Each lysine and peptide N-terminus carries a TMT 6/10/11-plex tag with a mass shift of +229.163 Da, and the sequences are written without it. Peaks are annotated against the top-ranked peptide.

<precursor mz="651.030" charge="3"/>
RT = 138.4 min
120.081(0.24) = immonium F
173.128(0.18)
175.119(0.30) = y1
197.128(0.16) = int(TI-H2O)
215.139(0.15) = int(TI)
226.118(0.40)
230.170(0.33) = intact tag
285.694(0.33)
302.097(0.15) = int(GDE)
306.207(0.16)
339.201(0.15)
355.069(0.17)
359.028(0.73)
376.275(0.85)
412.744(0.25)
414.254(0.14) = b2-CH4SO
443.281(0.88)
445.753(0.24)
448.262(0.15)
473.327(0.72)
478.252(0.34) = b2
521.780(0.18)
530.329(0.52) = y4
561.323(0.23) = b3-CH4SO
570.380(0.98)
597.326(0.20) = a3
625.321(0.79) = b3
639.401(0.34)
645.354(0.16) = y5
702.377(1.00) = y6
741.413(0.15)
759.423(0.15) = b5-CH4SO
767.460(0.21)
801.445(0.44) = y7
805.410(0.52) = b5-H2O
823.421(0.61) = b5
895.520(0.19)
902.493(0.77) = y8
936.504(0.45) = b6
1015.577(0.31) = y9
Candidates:
1. TM(ox)FPTILTVGDELIR: 99%
Modifications: oxidation on M2
Formula: C85[13C]4H148N19[15N]O26S
Bonds covered: 10 of 14
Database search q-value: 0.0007
Species: Drosophila melanogaster
Stretches of unproven order: T1-M2, P4-T5, E12-I14

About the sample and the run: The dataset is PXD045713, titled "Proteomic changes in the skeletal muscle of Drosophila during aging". Sample species: Drosophila melanogaster. Peptides were generated by digestion with trypsin. For these measurements the instrument was Orbitrap Fusion and fragmentation was done by HCD.